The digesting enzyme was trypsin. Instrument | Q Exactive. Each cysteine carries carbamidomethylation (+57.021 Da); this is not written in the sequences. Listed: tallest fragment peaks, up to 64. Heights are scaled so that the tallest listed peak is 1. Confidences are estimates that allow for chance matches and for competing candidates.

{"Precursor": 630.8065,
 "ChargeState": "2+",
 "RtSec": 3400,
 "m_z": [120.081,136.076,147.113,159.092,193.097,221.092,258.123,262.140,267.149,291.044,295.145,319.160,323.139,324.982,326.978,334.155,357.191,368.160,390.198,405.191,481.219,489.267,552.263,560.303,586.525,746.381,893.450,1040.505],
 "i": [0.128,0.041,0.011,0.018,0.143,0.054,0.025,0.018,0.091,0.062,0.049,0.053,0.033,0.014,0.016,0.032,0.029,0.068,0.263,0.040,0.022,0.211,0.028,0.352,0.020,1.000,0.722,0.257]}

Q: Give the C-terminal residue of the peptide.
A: K, that is, lysine.

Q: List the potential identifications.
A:
1) GYFFWAVAGDK (very high)

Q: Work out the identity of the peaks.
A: 120.081 = immonium F, 136.076 = immonium Y, 147.113 = y1, 159.092 = immonium W, 193.097 = a2, 221.092 = b2, 258.123 = WA internal, 262.140 = y2, 267.149 = FF-CO internal, 295.145 = FF internal, 319.160 = y3, 334.155 = FW internal, 357.191 = WAV internal, 368.160 = b3, 390.198 = y4, 405.191 = FWA internal, 481.219 = FFW internal, 489.267 = y5, 552.263 = FFWA internal, 560.303 = y6, 746.381 = y7, 893.450 = y8

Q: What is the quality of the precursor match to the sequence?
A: By calculation the m/z is 630.8060, which means an error of +0.7 ppm.

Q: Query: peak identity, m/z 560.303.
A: m/z 560.303 represents y6, namely the last 6 residues (AVAGDK), charge 1+.